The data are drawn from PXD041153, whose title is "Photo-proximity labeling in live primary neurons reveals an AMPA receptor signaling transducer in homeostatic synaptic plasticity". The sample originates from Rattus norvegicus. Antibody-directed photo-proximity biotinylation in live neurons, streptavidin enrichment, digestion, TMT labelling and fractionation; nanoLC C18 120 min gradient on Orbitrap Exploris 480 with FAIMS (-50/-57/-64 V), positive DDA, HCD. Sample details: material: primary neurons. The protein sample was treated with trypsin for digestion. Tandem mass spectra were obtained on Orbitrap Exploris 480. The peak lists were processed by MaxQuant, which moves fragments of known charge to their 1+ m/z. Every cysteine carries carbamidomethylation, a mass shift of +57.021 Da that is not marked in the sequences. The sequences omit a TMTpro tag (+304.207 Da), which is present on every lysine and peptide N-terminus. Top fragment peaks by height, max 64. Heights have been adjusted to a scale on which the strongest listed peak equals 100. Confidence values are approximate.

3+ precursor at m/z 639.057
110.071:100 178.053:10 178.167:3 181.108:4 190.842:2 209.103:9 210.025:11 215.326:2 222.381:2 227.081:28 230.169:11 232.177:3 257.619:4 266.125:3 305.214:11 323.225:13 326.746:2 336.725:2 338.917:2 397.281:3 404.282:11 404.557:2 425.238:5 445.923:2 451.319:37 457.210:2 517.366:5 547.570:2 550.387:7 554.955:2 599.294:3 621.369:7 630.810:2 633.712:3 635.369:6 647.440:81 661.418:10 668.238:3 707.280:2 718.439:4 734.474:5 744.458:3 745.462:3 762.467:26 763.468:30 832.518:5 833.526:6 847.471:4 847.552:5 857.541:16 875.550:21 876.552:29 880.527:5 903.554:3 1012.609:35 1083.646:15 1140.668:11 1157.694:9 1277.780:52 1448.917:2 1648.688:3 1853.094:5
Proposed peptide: VLSGTIHAGQPVK
Estimated confidence: 0.99
Modified residues: only the fixed ones
Explained intensity: 59%
Protein: 116 kDa U5 small nuclear ribonucleoprotein component (Eftud2, F1LM66)
Protein positions: 493-505
Taxon: Rattus norvegicus
Measured neutral mass: 1914.149 Da
Order not fixed by the main ion series: S3-G4
Annotated peaks:
mz,ion
110.071,imm H
181.108,int(HA-CO)
209.103,int(HA)
266.125,int(HAG)
305.214,whole tag
404.282,b1+
451.319,y1+
517.366,b2+
550.387,y2+
647.440,y3+
661.418,b4+
734.474,a5+
744.458,b5-H2O+
762.467,b5+
832.518,y5+
847.552,a6+
857.541,b6-H2O+
875.550,b6+
903.554,y6+
1012.609,b7+
1083.646,b8+
1140.668,b9+